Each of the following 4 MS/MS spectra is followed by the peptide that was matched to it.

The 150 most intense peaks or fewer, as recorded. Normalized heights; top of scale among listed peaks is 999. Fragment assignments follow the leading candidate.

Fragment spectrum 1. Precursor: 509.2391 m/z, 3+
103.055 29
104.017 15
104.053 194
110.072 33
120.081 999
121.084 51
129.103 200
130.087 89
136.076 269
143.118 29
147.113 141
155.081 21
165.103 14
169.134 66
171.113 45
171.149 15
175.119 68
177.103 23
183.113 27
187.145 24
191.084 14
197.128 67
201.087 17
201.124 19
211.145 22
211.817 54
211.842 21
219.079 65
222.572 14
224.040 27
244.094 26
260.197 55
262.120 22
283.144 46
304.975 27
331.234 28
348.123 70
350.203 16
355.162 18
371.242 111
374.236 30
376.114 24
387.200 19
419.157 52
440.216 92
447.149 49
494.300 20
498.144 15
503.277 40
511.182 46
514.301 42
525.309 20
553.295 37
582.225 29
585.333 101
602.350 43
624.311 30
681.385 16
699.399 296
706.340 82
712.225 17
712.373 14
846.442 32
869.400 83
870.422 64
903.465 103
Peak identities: 147.113 is y1 +K, 260.197 is y2 +I, 374.236 is y3 +N, 503.277 is y4 +E, 602.350 is y5 +V, 699.399 is y6 +P, 350.203 is y6^2, 219.079 is b2 +M(ox)A, 348.123 is b3 +E, 419.157 is b4 +A, 582.225 is b5 +Y, 129.103 is y1-H2O, 130.087 is y1-NH3, 585.333 is y5-NH3, 681.385 is y6-H2O, 155.081 is b2-CH4SO, 355.162 is b4-CH4SO, 191.084 is a2, 440.216 is int(PVEN), 553.295 is int(PVENI), 104.053 is M immonium, 136.076 is Y immonium
Best hit: M(ox)AEAYNMPVENIK
Confidence in the match: very strong, 99%
Competing matches: none found
Explained intensity: 42%

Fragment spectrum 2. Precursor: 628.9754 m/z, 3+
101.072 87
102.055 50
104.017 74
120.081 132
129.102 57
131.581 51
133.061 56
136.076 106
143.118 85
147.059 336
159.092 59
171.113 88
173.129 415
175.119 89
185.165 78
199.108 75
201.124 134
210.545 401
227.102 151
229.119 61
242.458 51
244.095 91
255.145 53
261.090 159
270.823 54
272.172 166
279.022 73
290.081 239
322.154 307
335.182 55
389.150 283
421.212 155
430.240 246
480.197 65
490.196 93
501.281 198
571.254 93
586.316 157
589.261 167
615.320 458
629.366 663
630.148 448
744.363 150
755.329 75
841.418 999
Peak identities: 175.119 is y1 +R, 272.172 is y2 +P, 430.240 is y4 +SA, 501.281 is y5 +A, 615.320 is y6 +N, 744.363 is y7 +E, 841.418 is y8 +P, 421.212 is y8^2, 201.124 is b2 +SL, 490.196 is b4 +C[+71.0371]D, 589.261 is b5 +V, 255.145 is y2-NH3, 571.254 is b5-H2O, 173.129 is a2, 199.108 is int(PE-CO), 227.102 is int(PE), 229.119 is int(LD), 290.081 is int(C[+71.0371]D), 389.150 is int(C[+71.0371]DV), 101.072 is Q immonium, 102.055 is E immonium
Best hit: SLC[+71.0371]DVVLDQPENASAPR
Confidence in the match: strong, 90%
Competing matches: none found

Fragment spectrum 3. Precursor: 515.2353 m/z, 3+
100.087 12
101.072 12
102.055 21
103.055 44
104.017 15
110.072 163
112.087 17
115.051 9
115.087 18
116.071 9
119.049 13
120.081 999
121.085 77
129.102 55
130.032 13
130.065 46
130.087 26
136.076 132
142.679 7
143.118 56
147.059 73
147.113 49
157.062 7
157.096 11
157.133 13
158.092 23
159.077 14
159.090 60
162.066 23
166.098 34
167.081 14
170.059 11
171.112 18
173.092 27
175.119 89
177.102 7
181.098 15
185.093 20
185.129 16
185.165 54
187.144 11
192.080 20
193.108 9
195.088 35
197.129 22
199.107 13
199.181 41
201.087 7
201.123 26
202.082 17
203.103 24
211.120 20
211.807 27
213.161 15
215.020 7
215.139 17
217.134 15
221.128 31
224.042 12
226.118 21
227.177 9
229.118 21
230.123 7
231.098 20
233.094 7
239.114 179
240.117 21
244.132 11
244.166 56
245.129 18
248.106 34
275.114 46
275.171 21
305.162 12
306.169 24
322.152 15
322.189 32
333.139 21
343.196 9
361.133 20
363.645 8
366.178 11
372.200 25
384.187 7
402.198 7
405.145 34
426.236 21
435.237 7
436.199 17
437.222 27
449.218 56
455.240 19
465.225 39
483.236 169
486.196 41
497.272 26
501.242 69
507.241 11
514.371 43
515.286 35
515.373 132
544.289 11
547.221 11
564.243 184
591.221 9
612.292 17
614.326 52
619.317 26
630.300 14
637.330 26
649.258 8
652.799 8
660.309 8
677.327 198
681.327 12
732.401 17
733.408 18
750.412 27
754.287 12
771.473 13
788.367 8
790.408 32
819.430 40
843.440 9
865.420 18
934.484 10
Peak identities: 147.113 is y1 +K, 275.171 is y2 +Q, 449.218 is y3 +C[+71.0371], 564.243 is y4 +D, 677.327 is y5 +I, 790.408 is y6 +I, 231.098 is b2 +TE, 405.145 is b3 +C[+71.0371], 591.221 is b4 +W, 754.287 is b5 +Y, 129.102 is y1-H2O, 130.087 is y1-NH3, 547.221 is y4-NH3, 660.309 is y5-NH3, 203.103 is a2, 101.072 is Q immonium, 102.055 is E immonium, 136.076 is Y immonium, 159.090 is W immonium
Best hit: TEC[+71.0371]WYIIDC[+71.0371]QK
Confidence in the match: strong, 90%
Competing matches: none found

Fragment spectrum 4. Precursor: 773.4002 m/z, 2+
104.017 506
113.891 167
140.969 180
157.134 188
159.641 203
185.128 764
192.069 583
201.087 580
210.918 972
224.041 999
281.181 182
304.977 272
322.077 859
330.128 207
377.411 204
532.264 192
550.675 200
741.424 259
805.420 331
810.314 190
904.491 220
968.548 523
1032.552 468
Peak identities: 805.420 is y7, 904.491 is y8 +V, 1032.552 is y10 +GA, 185.128 is b2 +IA, 741.424 is y7-CH4SO, 968.548 is y10-CH4SO, 157.134 is a2, 330.128 is int(AEE)
Best hit: IAEEAGAVAVM(ox)ALER
Confidence in the match: strong, 90%
Competing matches: none found
Explained intensity: 32%

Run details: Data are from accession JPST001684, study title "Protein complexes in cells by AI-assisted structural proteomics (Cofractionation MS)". The sample derives from Bacillus subtilis subsp. subtilis str. 168. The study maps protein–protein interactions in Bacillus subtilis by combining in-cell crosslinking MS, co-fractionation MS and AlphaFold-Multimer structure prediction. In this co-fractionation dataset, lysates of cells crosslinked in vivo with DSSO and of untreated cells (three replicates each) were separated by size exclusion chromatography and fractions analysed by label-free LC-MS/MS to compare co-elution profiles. Protein digestion was performed with trypsin. Instrument of acquisition: Q Exactive.